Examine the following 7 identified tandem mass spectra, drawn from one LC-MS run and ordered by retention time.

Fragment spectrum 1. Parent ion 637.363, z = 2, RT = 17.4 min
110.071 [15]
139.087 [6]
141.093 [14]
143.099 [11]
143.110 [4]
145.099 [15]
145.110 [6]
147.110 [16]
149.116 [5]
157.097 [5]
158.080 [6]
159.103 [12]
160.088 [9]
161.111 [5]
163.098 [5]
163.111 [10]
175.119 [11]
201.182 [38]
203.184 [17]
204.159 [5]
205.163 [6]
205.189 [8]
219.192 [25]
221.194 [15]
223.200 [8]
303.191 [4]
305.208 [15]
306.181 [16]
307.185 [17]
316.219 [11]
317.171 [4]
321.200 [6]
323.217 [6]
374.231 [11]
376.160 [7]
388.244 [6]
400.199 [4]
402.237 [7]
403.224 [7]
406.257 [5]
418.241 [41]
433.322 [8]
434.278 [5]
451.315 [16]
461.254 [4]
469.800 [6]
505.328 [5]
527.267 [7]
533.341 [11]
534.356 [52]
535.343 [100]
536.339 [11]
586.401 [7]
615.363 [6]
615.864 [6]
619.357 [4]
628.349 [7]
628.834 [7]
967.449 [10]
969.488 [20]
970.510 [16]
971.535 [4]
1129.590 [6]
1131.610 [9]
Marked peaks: 175.119 (y1 +R) | 527.267 (y4 +HSQ) | 406.257 (b1 +[+304.2054]-T) | 505.328 (b2 +V) | 971.535 (b6) | 628.349 (precursor-H2O++) | 110.071 (immonium H)
ID: [+304.2054]-TVIEHSQR (90%)
PTMs: an iTRAQ 8-plex tag on the N-terminus
Elemental formula: C47[13C]7H92N17[15N]O17
Calculated monoisotopic mass: 1272.7093 Da
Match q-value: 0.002
Precursor neutral mass: 1272.711 Da

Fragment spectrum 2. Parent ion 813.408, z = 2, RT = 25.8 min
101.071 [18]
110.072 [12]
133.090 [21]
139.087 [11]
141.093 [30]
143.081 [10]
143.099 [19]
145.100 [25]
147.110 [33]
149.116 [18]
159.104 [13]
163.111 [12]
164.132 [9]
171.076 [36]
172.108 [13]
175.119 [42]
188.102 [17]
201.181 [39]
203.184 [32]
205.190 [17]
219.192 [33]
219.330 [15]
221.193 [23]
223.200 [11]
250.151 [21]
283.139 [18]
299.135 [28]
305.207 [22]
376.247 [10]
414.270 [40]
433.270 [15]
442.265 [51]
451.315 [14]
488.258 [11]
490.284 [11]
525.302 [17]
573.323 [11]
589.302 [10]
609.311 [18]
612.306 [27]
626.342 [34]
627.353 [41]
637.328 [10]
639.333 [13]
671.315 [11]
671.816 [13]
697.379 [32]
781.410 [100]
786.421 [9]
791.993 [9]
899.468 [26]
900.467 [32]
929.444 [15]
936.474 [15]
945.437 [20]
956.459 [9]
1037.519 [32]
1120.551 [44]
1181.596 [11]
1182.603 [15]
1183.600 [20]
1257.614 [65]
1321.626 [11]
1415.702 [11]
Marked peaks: 175.119 (y1 +R) | 626.342 (y5) | 697.379 (y6 +A) | 1037.519 (y10) | 442.265 (b1 +[+304.2054]-H) | 589.302 (b2 +M[+15.9949]) | 929.444 (b6) | 609.311 (y5-NH3) | 1120.551 (y11-CH4SO) | 414.270 (a1) | 781.410 (precursor-CH4SO++) | 110.072 (immonium H)
ID: [+304.2054]-HM[+15.9949]GGPEAPPAWR (90%)
PTMs: an iTRAQ 8-plex tag on the N-terminus and oxidation on M2
Elemental formula: C65[13C]7H108N21[15N]O19S
Calculated monoisotopic mass: 1624.8087 Da
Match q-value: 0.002
Precursor neutral mass: 1624.801 Da

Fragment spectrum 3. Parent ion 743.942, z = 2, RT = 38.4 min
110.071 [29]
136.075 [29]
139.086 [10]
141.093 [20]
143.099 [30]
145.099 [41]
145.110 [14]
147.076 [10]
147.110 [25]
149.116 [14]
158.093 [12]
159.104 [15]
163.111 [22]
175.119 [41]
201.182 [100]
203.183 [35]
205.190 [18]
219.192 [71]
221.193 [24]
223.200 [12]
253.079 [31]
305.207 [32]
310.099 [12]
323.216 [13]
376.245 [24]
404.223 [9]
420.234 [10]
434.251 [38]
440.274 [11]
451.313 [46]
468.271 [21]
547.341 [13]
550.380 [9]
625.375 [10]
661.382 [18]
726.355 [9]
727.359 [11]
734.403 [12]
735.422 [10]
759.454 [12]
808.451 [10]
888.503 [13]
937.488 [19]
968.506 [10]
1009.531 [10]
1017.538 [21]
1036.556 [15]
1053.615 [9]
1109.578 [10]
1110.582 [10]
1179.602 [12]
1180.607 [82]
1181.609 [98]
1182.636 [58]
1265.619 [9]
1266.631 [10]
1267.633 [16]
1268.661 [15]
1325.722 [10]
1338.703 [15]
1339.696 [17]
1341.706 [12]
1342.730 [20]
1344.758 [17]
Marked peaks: 451.313 (y1 +K[+304.2054]) | 550.380 (y2 +V) | 1053.615 (y6) | 434.251 (b1 +[+304.2054]-E) | 547.341 (b2 +L) | 661.382 (b3 +N) | 808.451 (b4 +F) | 937.488 (b5 +E) | 1036.556 (b6 +V) | 735.422 (precursor-NH3++)
ID: [+304.2054]-ELNFEVK[+304.2054] (90%)
PTMs: an iTRAQ 8-plex tag on the N-terminus and an iTRAQ 8-plex tag on K7
Elemental formula: C54[13C]14H111N15[15N]2O19
Calculated monoisotopic mass: 1485.8653 Da
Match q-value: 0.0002
Precursor neutral mass: 1485.869 Da

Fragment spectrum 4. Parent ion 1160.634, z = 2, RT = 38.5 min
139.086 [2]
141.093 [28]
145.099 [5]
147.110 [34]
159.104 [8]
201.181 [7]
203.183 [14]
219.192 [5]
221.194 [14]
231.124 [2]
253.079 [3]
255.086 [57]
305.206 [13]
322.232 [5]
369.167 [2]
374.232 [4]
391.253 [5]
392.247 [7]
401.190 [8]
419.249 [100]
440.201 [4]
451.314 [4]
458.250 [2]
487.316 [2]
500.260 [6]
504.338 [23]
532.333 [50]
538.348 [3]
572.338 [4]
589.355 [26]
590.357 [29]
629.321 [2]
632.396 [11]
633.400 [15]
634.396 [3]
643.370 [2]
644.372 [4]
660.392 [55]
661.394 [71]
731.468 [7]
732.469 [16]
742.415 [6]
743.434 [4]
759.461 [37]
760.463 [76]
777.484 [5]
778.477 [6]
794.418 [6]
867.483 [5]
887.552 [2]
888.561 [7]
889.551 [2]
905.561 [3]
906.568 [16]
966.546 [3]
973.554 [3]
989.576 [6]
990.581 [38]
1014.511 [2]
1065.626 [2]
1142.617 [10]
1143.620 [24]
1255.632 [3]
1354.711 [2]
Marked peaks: 451.314 (y1 +K[+304.2054]) | 538.348 (y2 +S) | 867.483 (y6) | 966.546 (y7 +V) | 1065.626 (y8 +V) | 392.247 (b1 +[+304.2054]-S) | 794.418 (b5) | 1014.511 (b7 +GY) | 1255.632 (b9 +QI) | 1354.711 (b10 +V) | 487.316 (b2-H2O) | 661.394 (b4-H2O)
ID: [+304.2054]-SLSSDGYQIVVGGSQSK[+304.2054] (90%)
PTMs: an iTRAQ 8-plex tag on the N-terminus and an iTRAQ 8-plex tag on K17
Elemental formula: C86[13C]14H166N26[15N]2O34
Calculated monoisotopic mass: 2319.2532 Da
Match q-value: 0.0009
Precursor neutral mass: 2319.253 Da

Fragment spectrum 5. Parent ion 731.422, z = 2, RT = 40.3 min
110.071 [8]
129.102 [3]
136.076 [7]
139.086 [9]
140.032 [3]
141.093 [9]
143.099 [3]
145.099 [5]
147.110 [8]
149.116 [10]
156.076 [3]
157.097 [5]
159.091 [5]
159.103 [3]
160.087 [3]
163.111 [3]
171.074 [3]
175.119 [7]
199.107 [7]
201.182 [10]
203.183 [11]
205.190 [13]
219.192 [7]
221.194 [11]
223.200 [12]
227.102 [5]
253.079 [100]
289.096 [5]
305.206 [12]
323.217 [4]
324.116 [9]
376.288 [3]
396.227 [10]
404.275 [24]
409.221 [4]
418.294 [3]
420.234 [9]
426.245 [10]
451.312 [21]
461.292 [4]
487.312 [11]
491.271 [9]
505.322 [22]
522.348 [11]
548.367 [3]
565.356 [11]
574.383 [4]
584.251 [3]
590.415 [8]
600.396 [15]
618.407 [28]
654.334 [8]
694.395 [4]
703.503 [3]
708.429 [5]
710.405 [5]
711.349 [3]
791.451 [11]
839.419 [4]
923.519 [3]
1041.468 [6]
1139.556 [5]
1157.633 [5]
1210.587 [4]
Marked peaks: 175.119 (y1 +R) | 426.245 (y4 +PPG) | 923.519 (b5) | 409.221 (y4-NH3)
ID: [+304.2054]-TQEFLIPPGR (90%)
PTMs: an iTRAQ 8-plex tag on the N-terminus
Elemental formula: C60[13C]7H108N17[15N]O18
Calculated monoisotopic mass: 1460.8294 Da
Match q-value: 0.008
Precursor neutral mass: 1460.829 Da

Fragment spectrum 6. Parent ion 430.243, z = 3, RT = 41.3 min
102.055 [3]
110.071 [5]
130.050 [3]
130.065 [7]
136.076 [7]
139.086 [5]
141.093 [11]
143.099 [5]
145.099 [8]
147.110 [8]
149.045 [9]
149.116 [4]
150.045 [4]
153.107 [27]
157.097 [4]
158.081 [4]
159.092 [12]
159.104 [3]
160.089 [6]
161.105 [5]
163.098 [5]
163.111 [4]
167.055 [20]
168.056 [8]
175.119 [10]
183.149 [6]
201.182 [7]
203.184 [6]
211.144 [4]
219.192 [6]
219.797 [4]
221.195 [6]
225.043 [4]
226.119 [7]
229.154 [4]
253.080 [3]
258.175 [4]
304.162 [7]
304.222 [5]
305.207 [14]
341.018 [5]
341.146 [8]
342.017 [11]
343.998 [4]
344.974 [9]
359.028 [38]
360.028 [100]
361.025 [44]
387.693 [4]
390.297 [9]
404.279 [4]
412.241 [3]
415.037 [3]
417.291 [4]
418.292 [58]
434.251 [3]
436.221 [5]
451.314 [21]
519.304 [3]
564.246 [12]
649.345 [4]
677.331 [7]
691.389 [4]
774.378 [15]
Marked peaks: 175.119 (y1 +R) | 304.162 (y2 +E) | 564.246 (y4 +ME) | 677.331 (y5 +I) | 774.378 (y6 +P) | 387.693 (y6++) | 436.221 (y7++ +P) | 102.055 (immonium E)
ID: [+304.2054]-LPPIMEER (99%)
PTMs: an iTRAQ 8-plex tag on the N-terminus
Elemental formula: C50[13C]7H97N14[15N]O16S
Calculated monoisotopic mass: 1287.7164 Da
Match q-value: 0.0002
Precursor neutral mass: 1287.707 Da

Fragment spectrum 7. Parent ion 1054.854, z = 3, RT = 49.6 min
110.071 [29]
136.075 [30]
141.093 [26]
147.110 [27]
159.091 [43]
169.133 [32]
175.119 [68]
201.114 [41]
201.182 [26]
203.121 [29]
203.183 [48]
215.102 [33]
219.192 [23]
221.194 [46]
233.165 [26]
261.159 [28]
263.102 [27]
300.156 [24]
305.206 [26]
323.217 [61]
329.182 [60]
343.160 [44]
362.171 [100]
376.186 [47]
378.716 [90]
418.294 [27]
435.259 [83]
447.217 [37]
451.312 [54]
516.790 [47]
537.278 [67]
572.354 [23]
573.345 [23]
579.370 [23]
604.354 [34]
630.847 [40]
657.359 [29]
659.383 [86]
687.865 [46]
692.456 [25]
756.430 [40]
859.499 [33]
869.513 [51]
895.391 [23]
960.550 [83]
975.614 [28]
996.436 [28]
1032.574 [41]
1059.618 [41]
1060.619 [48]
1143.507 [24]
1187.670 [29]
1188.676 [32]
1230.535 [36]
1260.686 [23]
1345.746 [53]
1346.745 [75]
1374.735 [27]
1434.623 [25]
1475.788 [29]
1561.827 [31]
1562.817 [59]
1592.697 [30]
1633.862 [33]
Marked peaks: 175.119 (y1 +R) | 537.278 (y5) | 895.391 (y8 +END) | 996.436 (y9 +T) | 1143.507 (y10 +F) | 1230.535 (y11 +S) | 1434.623 (y13 +GF) | 1592.697 (y15 +GT) | 657.359 (b3 +[+304.2054]-THN) | 329.182 (b3++) | 756.430 (b4 +V) | 378.716 (b4++) | 869.513 (b5 +L) | 435.259 (b5++) | 1032.574 (b6 +Y) | 516.790 (b6++) | 1260.686 (b8 +ID) | 630.847 (b8++) | 1374.735 (b9 +N) | 687.865 (b9++) | 343.160 (int(IDN)) | 110.071 (immonium H) | 136.075 (immonium Y)
ID: [+304.2054]-THNVLYIDNPVGTGFSFTENDAGYAR (99%)
PTMs: an iTRAQ 8-plex tag on the N-terminus
Elemental formula: C134[13C]7H208N37[15N]O45
Calculated monoisotopic mass: 3161.5361 Da
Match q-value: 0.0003
Precursor neutral mass: 3161.540 Da

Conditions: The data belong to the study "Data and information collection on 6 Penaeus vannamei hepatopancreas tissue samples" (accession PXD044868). The material is from Penaeus vannamei. Sample details: material: hepatopancreas; treatment: white spot syndrome virus infection; time: 12 h post infection. For digestion, trypsin was used. Run on Q Exactive HF.